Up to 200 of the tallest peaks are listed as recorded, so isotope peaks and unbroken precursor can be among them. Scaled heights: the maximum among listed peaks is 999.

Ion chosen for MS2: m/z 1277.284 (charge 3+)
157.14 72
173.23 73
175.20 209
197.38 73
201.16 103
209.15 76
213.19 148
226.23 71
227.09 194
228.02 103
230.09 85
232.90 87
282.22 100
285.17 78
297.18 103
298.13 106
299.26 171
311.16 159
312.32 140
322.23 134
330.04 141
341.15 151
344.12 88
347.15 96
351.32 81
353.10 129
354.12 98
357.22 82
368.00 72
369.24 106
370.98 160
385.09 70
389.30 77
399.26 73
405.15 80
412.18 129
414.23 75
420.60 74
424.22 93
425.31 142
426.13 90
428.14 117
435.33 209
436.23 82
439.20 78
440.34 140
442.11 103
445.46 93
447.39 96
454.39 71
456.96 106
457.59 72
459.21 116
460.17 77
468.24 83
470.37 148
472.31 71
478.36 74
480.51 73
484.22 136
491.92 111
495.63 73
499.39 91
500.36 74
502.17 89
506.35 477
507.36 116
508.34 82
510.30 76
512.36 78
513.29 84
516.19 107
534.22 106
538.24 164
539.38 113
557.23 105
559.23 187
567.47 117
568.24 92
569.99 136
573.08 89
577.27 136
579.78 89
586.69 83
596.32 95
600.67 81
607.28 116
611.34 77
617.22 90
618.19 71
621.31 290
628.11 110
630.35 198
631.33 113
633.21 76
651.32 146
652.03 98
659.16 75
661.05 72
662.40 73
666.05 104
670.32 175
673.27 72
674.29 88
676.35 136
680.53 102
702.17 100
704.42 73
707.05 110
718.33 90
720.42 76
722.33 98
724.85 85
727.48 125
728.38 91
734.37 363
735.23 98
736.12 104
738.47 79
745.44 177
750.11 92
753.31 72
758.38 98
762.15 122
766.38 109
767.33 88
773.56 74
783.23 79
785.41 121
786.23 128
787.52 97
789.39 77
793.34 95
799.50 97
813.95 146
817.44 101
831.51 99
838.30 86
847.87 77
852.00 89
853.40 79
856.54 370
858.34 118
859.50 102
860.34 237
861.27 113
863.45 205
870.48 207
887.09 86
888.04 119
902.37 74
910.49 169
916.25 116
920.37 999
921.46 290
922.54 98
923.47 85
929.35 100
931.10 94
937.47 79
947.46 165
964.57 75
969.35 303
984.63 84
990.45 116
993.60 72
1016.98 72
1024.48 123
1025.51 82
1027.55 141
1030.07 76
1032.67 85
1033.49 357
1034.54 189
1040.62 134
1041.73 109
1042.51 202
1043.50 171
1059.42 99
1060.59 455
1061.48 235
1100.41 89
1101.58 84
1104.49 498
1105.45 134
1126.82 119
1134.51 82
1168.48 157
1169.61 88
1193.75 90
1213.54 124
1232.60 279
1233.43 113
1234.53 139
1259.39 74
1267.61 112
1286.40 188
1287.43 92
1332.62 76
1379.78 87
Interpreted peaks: 175.20 = y1 +R; 322.23 = y2 +M[Oxidation]; 435.33 = y3 +L; 506.35 = y4 +A; 621.31 = y5 +D; 734.37 = y6 +L; 863.45 = y7 +E; 920.37 = y8 +G; 1033.49 = y9 +L; 1104.49 = y10 +A; 1232.60 = y11 +Q; 559.23 = b5; 674.29 = b6 +D; 745.44 = b7 +A; 860.34 = b8 +D; 947.46 = b9 +S; 1193.75 = b23^2+; 157.14 = y1-H2O; 902.37 = y8-H2O; 1060.59 = y20^2+ or b10; 436.23 = y3 iso1; 507.36 = y4 iso1; 735.23 = y6 iso1; 861.27 = b8 iso1; 921.46 = y8 iso1; 1034.54 = y9 iso1; 1105.45 = y10 iso1; 1233.43 = y11 iso1
Best match: DKDSIDADSLPEPDVLAAEAM[Oxidation]GELVQALGELDALM[Oxidation]R (confidence 99%)
Calculated mass: 3828.8285 Da
Matched intensity: 27%
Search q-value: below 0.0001

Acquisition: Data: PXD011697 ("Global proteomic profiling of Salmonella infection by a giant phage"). The origin of the sample is Salmonella phage SPN3US. Recorded for this sample: material: cells; medium: M9CA medium with glucose. Digested with trypsin. Measured on Orbitrap Fusion Lumos. Low-resolution MS/MS; allow 0.5 m/z on fragment masses.